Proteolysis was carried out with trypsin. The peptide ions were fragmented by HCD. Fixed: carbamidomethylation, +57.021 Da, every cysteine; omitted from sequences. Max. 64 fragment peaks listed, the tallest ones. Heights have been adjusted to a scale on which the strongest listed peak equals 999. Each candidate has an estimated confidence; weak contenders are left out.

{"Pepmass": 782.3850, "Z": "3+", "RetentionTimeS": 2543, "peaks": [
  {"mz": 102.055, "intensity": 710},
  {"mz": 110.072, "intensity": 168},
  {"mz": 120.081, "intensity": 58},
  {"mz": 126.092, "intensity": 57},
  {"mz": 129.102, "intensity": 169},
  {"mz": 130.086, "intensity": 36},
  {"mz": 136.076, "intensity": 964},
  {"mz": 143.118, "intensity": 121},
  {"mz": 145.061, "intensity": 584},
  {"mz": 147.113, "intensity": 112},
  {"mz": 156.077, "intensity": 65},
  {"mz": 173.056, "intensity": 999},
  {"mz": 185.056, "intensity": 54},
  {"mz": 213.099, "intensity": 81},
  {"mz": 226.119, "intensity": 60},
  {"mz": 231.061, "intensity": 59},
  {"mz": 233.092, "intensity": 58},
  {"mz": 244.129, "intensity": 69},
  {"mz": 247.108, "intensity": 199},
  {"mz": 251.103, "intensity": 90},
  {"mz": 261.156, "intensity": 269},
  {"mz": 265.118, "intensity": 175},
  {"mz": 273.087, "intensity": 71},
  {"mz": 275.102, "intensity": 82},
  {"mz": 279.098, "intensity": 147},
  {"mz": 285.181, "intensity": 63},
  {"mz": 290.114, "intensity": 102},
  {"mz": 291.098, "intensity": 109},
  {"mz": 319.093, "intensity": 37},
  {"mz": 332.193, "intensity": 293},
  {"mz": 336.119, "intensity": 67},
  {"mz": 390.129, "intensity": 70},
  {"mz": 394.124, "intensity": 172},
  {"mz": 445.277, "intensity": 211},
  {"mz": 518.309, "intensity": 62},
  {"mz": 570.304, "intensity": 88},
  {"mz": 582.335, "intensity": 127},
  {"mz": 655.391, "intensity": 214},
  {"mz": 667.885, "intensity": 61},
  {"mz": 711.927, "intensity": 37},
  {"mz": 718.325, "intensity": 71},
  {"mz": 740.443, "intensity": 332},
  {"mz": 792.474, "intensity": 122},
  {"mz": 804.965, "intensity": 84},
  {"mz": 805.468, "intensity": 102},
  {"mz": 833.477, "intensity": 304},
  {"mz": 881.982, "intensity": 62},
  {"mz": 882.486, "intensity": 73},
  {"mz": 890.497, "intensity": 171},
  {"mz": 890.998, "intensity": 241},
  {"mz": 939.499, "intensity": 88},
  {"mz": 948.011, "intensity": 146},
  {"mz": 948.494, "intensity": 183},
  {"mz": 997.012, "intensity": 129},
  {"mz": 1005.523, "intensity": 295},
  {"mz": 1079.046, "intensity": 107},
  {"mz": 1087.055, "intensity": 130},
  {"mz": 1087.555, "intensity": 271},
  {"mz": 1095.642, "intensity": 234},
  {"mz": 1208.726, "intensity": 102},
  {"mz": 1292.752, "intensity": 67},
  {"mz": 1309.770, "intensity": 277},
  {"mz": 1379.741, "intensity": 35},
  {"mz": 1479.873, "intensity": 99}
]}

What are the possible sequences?
[Carbamyl]-EYDDNGEGITIFRPLHLANK (fairly high, 90%)

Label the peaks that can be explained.
147.113 -> y1, 261.156 -> y2, 332.193 -> y3, 445.277 -> y4, 582.335 -> y5, 792.474 -> y7, 1095.642 -> y9, 1208.726 -> y10, 1309.770 -> y11, 655.391 -> y11^2, 711.927 -> y12^2, 1479.873 -> y13, 740.443 -> y13^2, 804.965 -> y14^2, 833.477 -> y15^2, 890.497 -> y16^2, 948.011 -> y17^2, 1005.523 -> y18^2, 1087.055 -> y19^2, 173.056 -> b1, 336.119 -> b2, 129.102 -> y1-H2O, 130.086 -> y1-NH3, 244.129 -> y2-NH3, 1292.752 -> y11-NH3, 881.982 -> y16-NH3^2, 939.499 -> y17-NH3^2, 997.012 -> y18-NH3^2, 145.061 -> a1, 231.061 -> internal-DD, 251.103 -> internal-YD-CO, 279.098 -> internal-YD, 394.124 -> internal-YDD, 518.309 -> internal-TIFR, 102.055 -> immonium E, 110.072 -> immonium H, 120.081 -> immonium F, 136.076 -> immonium Y, 805.468 -> y14^2 13C, 882.486 -> y16-NH3^2 13C, 890.998 -> y16^2 13C, 1087.555 -> y19^2 13C

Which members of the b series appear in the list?
b1 and b2.

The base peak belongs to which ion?
The ion b1 gives the peak at m/z 173.056; it corresponds to the first residue (E), charge 1+.